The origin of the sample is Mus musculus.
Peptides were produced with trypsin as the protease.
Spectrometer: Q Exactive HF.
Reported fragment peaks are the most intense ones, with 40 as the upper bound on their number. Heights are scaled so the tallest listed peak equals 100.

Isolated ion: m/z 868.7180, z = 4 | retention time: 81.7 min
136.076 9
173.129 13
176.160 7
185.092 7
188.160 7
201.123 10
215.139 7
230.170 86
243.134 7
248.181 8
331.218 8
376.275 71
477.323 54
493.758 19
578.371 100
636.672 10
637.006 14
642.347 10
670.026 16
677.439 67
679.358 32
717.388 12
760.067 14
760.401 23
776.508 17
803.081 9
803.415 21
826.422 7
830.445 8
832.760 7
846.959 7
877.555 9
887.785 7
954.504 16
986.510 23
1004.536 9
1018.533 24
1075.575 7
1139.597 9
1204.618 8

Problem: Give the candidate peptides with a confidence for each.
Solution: [+229.1629]-NREELDK[+229.1629]YWSQQIEESTTVVTTK[+229.1629]
How sure: 0.99

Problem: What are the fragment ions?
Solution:
376.28,y1
477.32,y2
578.37,y3
677.44,y4
776.51,y5
877.56,y6
986.51,b6
493.76,b6 2+
846.96,b9 2+
954.50,b11 2+
636.67,b11 3+
1018.53,b12 2+
679.36,b12 3+
1139.60,b14 2+
760.07,b14 3+
803.08,b15 3+
173.13,int(TV-CO)
201.12,int(TV)
215.14,int(EL-CO)
243.13,int(EL)
136.08,immonium Y
230.17,tag ion
637.01,b11 3+ iso1
760.40,b14 3+ iso1
803.42,b15 3+ iso1

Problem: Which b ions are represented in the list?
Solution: b6, b9, b11, b12, b14 and b15.

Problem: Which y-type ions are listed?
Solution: y1, y2, y3, y4, y5 and y6.